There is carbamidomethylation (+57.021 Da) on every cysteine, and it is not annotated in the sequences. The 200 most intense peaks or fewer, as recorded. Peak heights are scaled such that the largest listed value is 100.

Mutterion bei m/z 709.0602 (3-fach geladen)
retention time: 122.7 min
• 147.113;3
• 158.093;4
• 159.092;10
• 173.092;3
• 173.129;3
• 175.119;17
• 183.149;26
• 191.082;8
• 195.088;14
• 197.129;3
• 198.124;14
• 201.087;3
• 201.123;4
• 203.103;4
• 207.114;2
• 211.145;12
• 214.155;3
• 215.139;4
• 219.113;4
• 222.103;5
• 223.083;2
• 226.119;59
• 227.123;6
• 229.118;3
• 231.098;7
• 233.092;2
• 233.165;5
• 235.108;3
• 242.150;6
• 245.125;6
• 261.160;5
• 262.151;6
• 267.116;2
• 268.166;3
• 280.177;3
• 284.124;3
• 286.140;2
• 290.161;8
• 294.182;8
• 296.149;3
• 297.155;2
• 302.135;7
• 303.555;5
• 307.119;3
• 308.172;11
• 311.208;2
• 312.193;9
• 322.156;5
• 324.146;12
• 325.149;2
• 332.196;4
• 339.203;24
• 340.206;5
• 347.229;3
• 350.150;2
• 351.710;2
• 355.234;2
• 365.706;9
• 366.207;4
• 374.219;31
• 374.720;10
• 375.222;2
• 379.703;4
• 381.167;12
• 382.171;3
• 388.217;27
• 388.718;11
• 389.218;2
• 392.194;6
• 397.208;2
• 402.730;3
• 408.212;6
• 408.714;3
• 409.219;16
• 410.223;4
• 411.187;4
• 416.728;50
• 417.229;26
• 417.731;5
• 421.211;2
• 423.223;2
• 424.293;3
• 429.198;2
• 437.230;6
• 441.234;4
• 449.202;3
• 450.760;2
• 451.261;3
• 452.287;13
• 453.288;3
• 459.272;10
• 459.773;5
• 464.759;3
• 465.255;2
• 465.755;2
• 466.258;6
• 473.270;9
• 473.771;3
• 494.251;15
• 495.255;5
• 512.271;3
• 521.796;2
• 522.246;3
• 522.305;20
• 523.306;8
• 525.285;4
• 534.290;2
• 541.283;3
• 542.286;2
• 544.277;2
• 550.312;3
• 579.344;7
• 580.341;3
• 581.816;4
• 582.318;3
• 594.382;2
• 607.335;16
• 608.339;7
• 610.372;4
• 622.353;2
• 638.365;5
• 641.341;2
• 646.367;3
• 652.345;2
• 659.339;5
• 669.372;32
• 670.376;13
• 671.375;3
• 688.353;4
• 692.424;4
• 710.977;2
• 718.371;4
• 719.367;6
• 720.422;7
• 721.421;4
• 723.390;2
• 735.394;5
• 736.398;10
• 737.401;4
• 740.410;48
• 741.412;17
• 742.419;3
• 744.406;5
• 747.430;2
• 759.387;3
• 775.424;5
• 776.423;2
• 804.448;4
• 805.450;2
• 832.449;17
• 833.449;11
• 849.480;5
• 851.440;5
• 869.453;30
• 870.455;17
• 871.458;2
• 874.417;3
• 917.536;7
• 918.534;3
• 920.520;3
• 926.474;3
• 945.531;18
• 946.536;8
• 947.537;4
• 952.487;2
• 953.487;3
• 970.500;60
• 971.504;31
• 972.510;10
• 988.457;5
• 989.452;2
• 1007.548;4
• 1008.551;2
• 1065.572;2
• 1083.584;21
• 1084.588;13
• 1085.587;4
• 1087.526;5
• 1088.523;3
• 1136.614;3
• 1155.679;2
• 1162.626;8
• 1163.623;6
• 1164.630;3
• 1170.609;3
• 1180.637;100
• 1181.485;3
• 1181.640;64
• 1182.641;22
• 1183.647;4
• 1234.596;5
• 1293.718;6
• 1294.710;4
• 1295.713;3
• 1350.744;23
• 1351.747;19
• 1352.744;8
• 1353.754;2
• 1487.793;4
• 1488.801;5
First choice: PQIIWHGLPLTEAFLFSR
Match confidence: very high
PTMs: none | Formula: C103H153N25O24 | Precursor mass error: +3.2 ppm | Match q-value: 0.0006 | Observed mass: 2124.159 Da | Peptide ends: one end was not made by the enzyme | Order taken from the database: P1-Q2
Matched peaks:
158.093 y1-NH3
159.092 immonium W
173.092 EA-CO internal
175.119 y1
183.149 LP-CO internal
195.088 HG internal
197.129 LT-H2O internal
198.124 a2
201.087 EA internal
203.103 TE-CO internal
207.114 FS-CO internal
211.145 LP internal
214.155 QI-CO internal
215.139 LT internal
219.113 AF internal
226.119 b2
227.123 b2 M+1
231.098 TE internal
233.165 FL-CO internal
235.108 FS internal
242.150 QI internal
245.125 y2-NH3
261.160 FL internal
262.151 y2
268.166 GLP internal
284.124 TEA-H2O internal
294.182 PLT-H2O internal
296.149 WH-CO internal
302.135 TEA internal
308.172 HGL internal
311.208 a3
312.193 PLT internal
324.146 WH internal
325.149 WH internal M+1
332.196 AFL internal
339.203 b3
340.206 b3 M+1
355.234 QII internal
379.703 b6-NH3^2+
381.167 WHG internal
382.171 WHG internal M+1
388.217 b6^2+
388.718 b6^2+ M+1
389.218 b6^2+ M+2
392.194 y3-NH3
408.212 b7-NH3^2+
408.714 b7-NH3^2+ M+1
409.219 y3
410.223 y3 M+1
416.728 b7^2+
417.229 b7^2+ M+1
417.731 b7^2+ M+2
424.293 a4
437.230 IWH internal
441.234 PLTE internal
449.202 TEAF internal
452.287 b4
453.288 b4 M+1
464.759 b8-NH3^2+
473.270 b8^2+
473.771 b8^2+ M+1
494.251 IWHG internal
495.255 IWHG internal M+1
512.271 PLTEA internal
521.796 b9^2+
522.305 y4
523.306 y4 M+1
550.312 IIWH internal
581.816 y10-H2O^2+
582.318 y10-H2O^2+ M+1
610.372 a5
638.365 b5
652.345 y5-NH3
659.339 PLTEAF internal
669.372 y5
670.376 y5 M+1
671.375 y5 M+2
723.390 y6-NH3
735.394 y13-H2O^2+
740.410 y6
741.412 y6 M+1
742.419 y6 M+2
744.406 y13^2+
747.430 a6
775.424 b6
776.423 b6 M+1
804.448 a7
805.450 a7 M+1
832.449 b7
833.449 b7 M+1
851.440 y7-H2O
869.453 y7
870.455 y7 M+1
871.458 y7 M+2
917.536 a8
918.534 a8 M+1
945.531 b8
946.536 b8 M+1
947.537 b8 M+2
952.487 y8-H2O
970.500 y8
971.504 y8 M+1
972.510 y8 M+2
1065.572 y9-H2O
1083.584 y9
1084.588 y9 M+1
1085.587 y9 M+2
1162.626 y10-H2O
1163.623 y10-H2O M+1
1164.630 y10-H2O M+2
1180.637 y10
1181.640 y10 M+1
1182.641 y10 M+2
1183.647 y10 M+3
1293.718 y11
1294.710 y11 M+1
1295.713 y11 M+2
1350.744 y12
1351.747 y12 M+1
1352.744 y12 M+2
1353.754 y12 M+3
1487.793 y13
1488.801 y13 M+1

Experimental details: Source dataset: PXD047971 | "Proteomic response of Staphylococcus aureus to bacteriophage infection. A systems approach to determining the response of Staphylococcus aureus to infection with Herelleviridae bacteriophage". The biological source of the sample is Staphylococcus aureus. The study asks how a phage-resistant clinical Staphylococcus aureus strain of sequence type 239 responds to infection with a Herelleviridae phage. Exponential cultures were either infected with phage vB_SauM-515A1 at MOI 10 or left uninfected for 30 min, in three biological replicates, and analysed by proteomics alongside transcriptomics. Cells were lysed with lysostaphin and deoxycholate, reduced with TCEP, alkylated with chloroacetamide, precipitated with chloroform-methanol, digested with trypsin and desalted on C18. Analysis was by nanoLC reversed-phase C18 on a Q Exactive HF-X with nano-ESI. Recorded for this sample: strain: SA191REV (sequence type 239); material: cells; medium: LB. Peptides were produced with trypsin as the protease.